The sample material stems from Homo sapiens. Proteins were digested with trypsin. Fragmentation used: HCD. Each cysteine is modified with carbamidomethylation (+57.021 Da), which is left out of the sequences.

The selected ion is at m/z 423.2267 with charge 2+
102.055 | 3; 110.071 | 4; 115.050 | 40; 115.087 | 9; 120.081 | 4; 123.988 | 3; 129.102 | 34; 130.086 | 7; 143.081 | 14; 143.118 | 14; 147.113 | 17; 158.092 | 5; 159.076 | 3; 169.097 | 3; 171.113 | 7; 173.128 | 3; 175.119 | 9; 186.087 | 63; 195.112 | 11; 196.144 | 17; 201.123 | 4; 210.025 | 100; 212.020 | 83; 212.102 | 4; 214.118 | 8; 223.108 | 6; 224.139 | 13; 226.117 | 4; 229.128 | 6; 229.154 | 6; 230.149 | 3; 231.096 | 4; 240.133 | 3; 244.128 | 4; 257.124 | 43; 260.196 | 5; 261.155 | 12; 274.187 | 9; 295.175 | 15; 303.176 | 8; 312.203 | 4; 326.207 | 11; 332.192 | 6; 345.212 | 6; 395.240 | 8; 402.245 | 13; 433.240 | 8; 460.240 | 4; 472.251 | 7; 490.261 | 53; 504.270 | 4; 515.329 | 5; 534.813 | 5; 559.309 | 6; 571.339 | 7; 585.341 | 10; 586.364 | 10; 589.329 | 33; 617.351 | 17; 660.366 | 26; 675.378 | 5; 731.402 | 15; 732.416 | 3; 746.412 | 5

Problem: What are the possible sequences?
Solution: (carb)-AAAVGTANK, probability 99%

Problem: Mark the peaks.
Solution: 115.050 b1, 129.102 y1-H2O, 130.086 y1-NH3, 147.113 y1, 158.092 a2, 186.087 b2, 229.128 a3, 244.128 y2-NH3, 257.124 b3, 261.155 y2, 332.192 y3, 433.240 y4, 472.251 y5-H2O, 490.261 y5, 589.329 y6, 660.366 y7, 731.402 y8

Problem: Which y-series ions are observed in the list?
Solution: y1, y2, y3, y4, y5, y6, y7 and y8.

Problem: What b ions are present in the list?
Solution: b1, b2 and b3.